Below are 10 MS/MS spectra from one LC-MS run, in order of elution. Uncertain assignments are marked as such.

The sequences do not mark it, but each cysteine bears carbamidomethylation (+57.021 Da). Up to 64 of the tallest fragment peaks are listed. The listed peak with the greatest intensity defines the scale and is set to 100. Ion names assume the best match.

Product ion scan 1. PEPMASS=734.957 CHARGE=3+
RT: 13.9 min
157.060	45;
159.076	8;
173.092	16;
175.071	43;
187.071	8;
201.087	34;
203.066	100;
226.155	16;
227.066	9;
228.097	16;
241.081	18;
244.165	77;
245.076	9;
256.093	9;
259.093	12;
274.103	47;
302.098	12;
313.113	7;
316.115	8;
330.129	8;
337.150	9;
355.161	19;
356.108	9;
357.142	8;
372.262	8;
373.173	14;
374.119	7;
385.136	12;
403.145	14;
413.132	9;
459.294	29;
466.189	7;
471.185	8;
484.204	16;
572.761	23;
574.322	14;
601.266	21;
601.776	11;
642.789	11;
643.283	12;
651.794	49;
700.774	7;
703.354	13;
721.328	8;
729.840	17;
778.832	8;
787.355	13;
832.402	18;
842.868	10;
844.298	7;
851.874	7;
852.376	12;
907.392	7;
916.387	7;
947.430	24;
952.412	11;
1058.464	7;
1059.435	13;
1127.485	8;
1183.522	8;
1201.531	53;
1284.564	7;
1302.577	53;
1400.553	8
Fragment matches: 159.076 -> TG internal | 173.092 -> AE-CO internal | 175.071 -> a(2) | 187.071 -> DA internal | 201.087 -> AE internal | 203.066 -> b(2) | 226.155 -> y(2)-H2O | 227.066 -> ED-H2O internal | 241.081 -> EE-H2O internal | 244.165 -> y(2) | 245.076 -> ED internal | 256.093 -> b(3)-H2O | 259.093 -> EE internal | 274.103 -> b(3) | 302.098 -> EDG internal | 316.115 -> DAE internal | 330.129 -> AEE internal | 356.108 -> EED-H2O internal | 372.262 -> y(3) | 373.173 -> DGVT internal | 374.119 -> EED internal | 385.136 -> b(4)-H2O | 403.145 -> b(4) | 459.294 -> y(4) | 572.761 -> y(10)-H3PO4++ | 574.322 -> y(5) | 601.266 -> y(11)-H3PO4++ | 651.794 -> y(12)-H3PO4++ | 700.774 -> y(12)++ | 703.354 -> y(6) | 729.840 -> y(14)-H3PO4++ | 778.832 -> y(14)++ | 787.355 -> y(15)-H3PO4++ | 832.402 -> y(7) | 851.874 -> y(16)-H3PO4++ | 852.376 -> y(16)-H3PO4++ 13C | 916.387 -> y(17)-H3PO4++ | 947.430 -> y(8) | 1058.464 -> y(9)-NH3 | 1201.531 -> y(11)-H3PO4 | 1302.577 -> y(12)-H3PO4 | 1400.553 -> y(12)
Leading candidate: SDAEEDGVTGS[Phospho]QDEEDSKPK
How sure: high
Taxon: Mus musculus | Order taken from the database: S1-D2, E5-D6, G7-V8, T9-Q12, P19-K20

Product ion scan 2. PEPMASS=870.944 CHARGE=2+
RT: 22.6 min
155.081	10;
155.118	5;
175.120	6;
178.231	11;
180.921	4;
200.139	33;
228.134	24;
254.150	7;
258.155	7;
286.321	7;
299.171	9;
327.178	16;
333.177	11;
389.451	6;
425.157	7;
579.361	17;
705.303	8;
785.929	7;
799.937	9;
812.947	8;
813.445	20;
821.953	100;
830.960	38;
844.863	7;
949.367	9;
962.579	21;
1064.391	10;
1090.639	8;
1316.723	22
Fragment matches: 155.081 -> PG internal | 175.120 -> y(1) | 258.155 -> b(2) | 327.178 -> b(3)-H3PO4 | 425.157 -> b(3) | 579.361 -> y(5) | 821.953 -> precursor-H3PO4++ | 962.579 -> y(9) | 1090.639 -> y(10) | 1316.723 -> y(12)
Leading candidate: TRS[Phospho]PEQPGTKPPLPR
How sure: fairly high
Taxon: Mus musculus | Order taken from the database: T1-R2, P4-E5, P7-K10, P11-P14

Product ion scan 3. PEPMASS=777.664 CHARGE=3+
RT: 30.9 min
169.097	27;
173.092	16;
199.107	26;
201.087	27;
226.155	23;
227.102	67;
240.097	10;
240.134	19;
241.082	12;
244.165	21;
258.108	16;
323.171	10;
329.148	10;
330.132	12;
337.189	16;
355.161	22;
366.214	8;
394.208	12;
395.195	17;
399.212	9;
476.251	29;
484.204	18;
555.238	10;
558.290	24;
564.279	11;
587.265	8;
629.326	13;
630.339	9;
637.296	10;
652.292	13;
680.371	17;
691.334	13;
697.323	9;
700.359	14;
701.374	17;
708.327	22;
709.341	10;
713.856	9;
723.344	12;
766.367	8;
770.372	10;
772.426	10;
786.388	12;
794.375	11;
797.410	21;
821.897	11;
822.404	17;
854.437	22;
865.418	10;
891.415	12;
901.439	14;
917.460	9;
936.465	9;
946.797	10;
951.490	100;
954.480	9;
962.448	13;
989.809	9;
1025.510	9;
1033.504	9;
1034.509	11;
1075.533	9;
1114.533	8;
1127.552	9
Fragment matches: 226.155 -> y(2)-H2O | 244.165 -> y(2) | 564.279 -> y(11)++ | 630.339 -> y(6) | 701.374 -> y(7) | 772.426 -> y(8) | 821.897 -> y(16)++ | 822.404 -> y(16)++ 13C | 1033.504 -> y(20)-H3PO4++ | 1127.552 -> y(11)
Leading candidate: S[Phospho]S[Phospho]PKEEVASEPEEAASPTTPK
How sure: low
Alternatives: SS[Phospho]PKEEVAS[Phospho]EPEEAASPTTPK (very low); S[Phospho]SPKEEVAS[Phospho]EPEEAASPTTPK (very low)
Same sequence; the site is what is uncertain.
Taxon: Mus musculus

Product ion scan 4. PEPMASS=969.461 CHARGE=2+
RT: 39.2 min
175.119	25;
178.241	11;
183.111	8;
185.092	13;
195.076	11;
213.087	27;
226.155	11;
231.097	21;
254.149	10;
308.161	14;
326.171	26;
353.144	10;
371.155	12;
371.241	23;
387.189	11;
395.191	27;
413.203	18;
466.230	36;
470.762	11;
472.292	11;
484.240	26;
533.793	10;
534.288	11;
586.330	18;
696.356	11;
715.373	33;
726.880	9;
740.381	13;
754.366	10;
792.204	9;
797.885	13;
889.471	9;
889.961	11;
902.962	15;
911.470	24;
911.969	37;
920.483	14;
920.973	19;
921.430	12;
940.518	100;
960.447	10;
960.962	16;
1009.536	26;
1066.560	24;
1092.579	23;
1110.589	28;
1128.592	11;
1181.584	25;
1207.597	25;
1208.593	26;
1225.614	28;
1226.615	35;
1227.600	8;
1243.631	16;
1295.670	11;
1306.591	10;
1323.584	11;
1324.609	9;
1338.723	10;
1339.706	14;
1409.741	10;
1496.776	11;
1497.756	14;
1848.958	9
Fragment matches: 175.119 -> y(1) | 213.087 -> b(2)-H2O | 226.155 -> PK internal | 231.097 -> b(2) | 326.171 -> b(3)-H2O | 371.241 -> y(3) | 387.189 -> SAID internal | 413.203 -> b(4)-H2O | 470.762 -> y(8)++ | 472.292 -> y(4) | 484.240 -> b(5)-H2O | 586.330 -> y(5) | 715.373 -> y(6) | 754.366 -> y(13)++ | 797.885 -> y(14)++ | 920.483 -> precursor-H3PO4++ | 940.518 -> y(8) | 960.447 -> precursor-H2O++ | 960.962 -> precursor-NH3++ | 1009.536 -> y(9)-H3PO4 | 1110.589 -> y(10)-H3PO4 | 1225.614 -> y(11)-H3PO4 | 1226.615 -> y(11)-H3PO4 13C | 1306.591 -> y(11)-NH3 | 1323.584 -> y(11) | 1338.723 -> y(12)-H3PO4 | 1409.741 -> y(13)-H3PO4 | 1496.776 -> y(14)-H3PO4
Leading candidate: ETISAIDTS[Phospho]PKENTPVR
How sure: high
Taxon: Mus musculus | Order taken from the database: E1-T2, A5-I6, D7-S9, P10-K11, P15-V16

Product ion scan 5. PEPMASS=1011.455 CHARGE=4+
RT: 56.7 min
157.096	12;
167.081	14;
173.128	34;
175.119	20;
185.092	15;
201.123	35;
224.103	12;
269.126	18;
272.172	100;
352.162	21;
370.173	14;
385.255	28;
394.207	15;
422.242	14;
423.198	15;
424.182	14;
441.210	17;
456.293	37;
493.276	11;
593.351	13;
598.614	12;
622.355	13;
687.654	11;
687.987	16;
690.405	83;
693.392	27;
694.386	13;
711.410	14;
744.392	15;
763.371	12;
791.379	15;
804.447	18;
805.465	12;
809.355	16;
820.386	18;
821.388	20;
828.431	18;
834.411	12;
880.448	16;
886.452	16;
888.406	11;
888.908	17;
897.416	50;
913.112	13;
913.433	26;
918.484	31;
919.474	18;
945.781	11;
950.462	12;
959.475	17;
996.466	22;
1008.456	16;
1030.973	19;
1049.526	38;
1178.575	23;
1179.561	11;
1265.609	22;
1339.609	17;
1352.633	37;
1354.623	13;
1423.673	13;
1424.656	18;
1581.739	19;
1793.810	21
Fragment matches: 157.096 -> VG internal | 167.081 -> PS-H2O internal | 173.128 -> a(2) | 175.119 -> y(1) | 185.092 -> PS internal | 201.123 -> b(2) | 269.126 -> PGN internal | 272.172 -> y(2) | 370.173 -> PGNT internal | 385.255 -> y(3) | 441.210 -> PGNTA internal | 456.293 -> y(4) | 593.351 -> y(5) | 598.614 -> y(17)+++ | 622.355 -> b(7)-H2O | 690.405 -> y(6) | 693.392 -> b(8)-H2O | 711.410 -> b(8) | 791.379 -> y(15)++ | 804.447 -> y(7) | 888.406 -> y(17)-H2O++ | 888.908 -> y(17)-NH3++ | 897.416 -> y(17)++ | 918.484 -> y(8) | 996.466 -> y(19)++ | 1030.973 -> y(20)-H3PO4++ | 1049.526 -> y(9) | 1178.575 -> y(10) | 1265.609 -> y(11) | 1352.633 -> y(12) | 1423.673 -> y(13) | 1581.739 -> y(15) | 1793.810 -> y(17)
Leading candidate: TVVGPSVAPGNTAPS[Phospho]PSSPTS[Phospho]PTPDGTASSEMNNPHAIPR
How sure: very low
Alternatives: TVVGPSVAPGNTAPSPSS[Phospho]PTS[Phospho]PTPDGTASSEMNNPHAIPR (very low); TVVGPSVAPGNT[Phospho]APSPSSPTS[Phospho]PTPDGTASSEMNNPHAIPR (very low); TVVGPSVAPGNTAPSPS[Phospho]SPTS[Phospho]PTPDGTASSEMNNPHAIPR (very low)
Same sequence; the site is what is uncertain.

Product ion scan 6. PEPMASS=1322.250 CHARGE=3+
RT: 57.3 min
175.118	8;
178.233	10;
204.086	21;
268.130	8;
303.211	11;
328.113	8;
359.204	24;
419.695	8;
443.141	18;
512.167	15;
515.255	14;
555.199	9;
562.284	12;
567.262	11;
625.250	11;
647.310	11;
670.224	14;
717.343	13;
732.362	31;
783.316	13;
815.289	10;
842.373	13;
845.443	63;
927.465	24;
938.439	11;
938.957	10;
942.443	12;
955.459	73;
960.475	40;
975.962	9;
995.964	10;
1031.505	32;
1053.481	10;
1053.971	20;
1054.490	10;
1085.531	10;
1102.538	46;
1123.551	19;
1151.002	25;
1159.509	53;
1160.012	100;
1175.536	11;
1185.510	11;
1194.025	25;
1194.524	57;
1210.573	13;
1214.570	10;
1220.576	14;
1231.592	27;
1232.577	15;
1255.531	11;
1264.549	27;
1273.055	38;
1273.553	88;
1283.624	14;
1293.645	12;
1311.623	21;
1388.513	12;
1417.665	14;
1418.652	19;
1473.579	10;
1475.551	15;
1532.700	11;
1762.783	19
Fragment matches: 175.118 -> y(1) | 359.204 -> y(3) | 515.255 -> y(5)-H3PO4 | 562.284 -> b(11)++ | 567.262 -> b(5) | 647.310 -> b(13)-H2O++ | 815.289 -> y(7) | 842.373 -> b(8) | 927.465 -> a(9) | 938.439 -> b(9)-NH3 | 955.459 -> b(9) | 1123.551 -> b(11) | 1210.573 -> b(12) | 1283.624 -> a(13) | 1311.623 -> b(13) | 1388.513 -> y(12) | 1475.551 -> y(13)
Leading candidate: SRGEHSSTLPASTPSYTSGTSPTSLSSLEEDSDSS[Phospho]PSR
How sure: medium
Alternatives: SRGEHSSTLPASTPSYTSGTSPTSLSSLEEDSDS[Phospho]SPSR (very low)
Same sequence; the site is what is uncertain.
Taxon: Mus musculus

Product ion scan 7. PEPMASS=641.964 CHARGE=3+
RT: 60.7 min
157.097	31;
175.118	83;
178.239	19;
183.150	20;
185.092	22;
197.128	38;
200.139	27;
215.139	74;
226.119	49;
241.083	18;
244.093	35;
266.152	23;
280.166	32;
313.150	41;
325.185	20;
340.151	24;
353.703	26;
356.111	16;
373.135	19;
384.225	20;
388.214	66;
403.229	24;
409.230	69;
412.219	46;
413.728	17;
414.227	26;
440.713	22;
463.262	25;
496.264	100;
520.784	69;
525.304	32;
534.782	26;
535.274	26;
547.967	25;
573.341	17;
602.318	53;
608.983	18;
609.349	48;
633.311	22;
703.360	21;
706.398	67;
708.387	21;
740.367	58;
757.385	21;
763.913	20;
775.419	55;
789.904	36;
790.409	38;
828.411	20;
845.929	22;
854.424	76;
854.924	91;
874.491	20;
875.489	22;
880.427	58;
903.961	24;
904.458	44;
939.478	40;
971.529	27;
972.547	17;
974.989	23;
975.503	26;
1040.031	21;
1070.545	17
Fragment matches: 157.097 -> a(2) | 175.118 -> y(1) | 185.092 -> b(2) | 313.150 -> b(3) | 325.185 -> PQV internal | 353.703 -> y(6)++ | 384.225 -> a(4) | 388.214 -> y(7)-H3PO4++ | 409.230 -> y(3) | 412.219 -> b(4) | 496.264 -> y(4) | 525.304 -> b(5) | 609.349 -> y(5) | 706.398 -> y(6) | 757.385 -> b(7)-H3PO4 | 775.419 -> y(7)-H3PO4 | 874.491 -> y(8)-H3PO4 | 875.489 -> y(8)-H3PO4 13C
Leading candidate: SPQVLYS[Phospho]PVS[Phospho]PLSPHR
How sure: medium
Alternatives: SPQVLY[Phospho]SPVS[Phospho]PLSPHR (very low)
Same sequence; the site is what is uncertain.
Taxon: Mus musculus

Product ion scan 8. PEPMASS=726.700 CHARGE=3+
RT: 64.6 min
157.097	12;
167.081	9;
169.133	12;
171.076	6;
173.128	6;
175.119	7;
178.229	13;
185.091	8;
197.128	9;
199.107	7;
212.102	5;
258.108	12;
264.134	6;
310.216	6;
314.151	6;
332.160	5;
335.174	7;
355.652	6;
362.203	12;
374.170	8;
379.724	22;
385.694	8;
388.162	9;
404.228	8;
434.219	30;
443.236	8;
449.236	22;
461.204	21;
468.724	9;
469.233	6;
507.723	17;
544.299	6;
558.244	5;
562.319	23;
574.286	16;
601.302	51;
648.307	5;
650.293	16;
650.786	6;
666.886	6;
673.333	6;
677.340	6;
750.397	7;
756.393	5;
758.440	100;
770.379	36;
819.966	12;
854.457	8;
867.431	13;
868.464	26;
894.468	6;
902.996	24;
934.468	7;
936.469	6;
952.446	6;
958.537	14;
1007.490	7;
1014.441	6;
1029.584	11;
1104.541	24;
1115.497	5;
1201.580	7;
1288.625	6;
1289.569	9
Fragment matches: 258.108 -> b(3)-H2O | 362.203 -> y(4) | 379.724 -> y(8)++ | 449.236 -> y(5) | 562.319 -> y(6) | 758.440 -> y(8) | 819.966 -> y(16)++ | 902.996 -> y(18)-H3PO4++ | 952.446 -> b(9)-H3PO4 | 1007.490 -> b(20)-H2O++ | 1029.584 -> y(11)
Leading candidate: SSTPS[Phospho]PERQVASIPVLSGGTK
How sure: medium
Alternatives: SST[Phospho]PSPERQVASIPVLSGGTK (very low)
Same sequence; the site is what is uncertain.

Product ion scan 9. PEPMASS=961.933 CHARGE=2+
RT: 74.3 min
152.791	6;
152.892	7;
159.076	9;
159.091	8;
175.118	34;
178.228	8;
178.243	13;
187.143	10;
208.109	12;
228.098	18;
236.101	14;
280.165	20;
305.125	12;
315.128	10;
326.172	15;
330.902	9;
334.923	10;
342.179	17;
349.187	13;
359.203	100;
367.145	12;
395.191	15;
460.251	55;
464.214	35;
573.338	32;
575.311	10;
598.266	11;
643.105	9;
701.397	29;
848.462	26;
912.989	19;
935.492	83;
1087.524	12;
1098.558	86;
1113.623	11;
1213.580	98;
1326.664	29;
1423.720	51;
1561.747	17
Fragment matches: 159.076 -> b(2) | 175.118 -> y(1) | 228.098 -> b(3)-H2O | 315.128 -> b(4)-H2O | 326.172 -> PLD internal | 342.179 -> y(3)-NH3 | 359.203 -> y(3) | 460.251 -> y(4) | 573.338 -> y(5) | 701.397 -> y(6) | 848.462 -> y(7) | 935.492 -> y(8) | 1098.558 -> y(9) | 1213.580 -> y(10) | 1326.664 -> y(11) | 1423.720 -> y(12)
Leading candidate: ASSSS[Phospho]PLDYSFQLTPSR
How sure: low
Alternatives: ASS[Phospho]SSPLDYSFQLTPSR (very low); ASSS[Phospho]SPLDYSFQLTPSR (very low)
Same sequence; the site is what is uncertain.
Taxon: Mus musculus

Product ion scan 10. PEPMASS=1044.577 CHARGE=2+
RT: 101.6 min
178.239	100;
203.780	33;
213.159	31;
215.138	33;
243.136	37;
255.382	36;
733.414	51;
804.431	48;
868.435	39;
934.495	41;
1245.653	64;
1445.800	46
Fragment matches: 213.159 -> VL internal | 215.138 -> a(2) | 243.136 -> b(2) | 733.414 -> y(7) | 1245.653 -> y(12) | 1445.800 -> y(14)
Leading candidate: LESTVLSILEAQASTLVGEK
How sure: fairly high
Taxon: Mus musculus | Order taken from the database: L1-E2, S3-L6, S7-I8, L9-A13, S14-K20

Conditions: Sample species: Mus musculus. The protein sample was treated with trypsin for digestion. MS2 spectra: HCD, acquired on Orbitrap Fusion Lumos.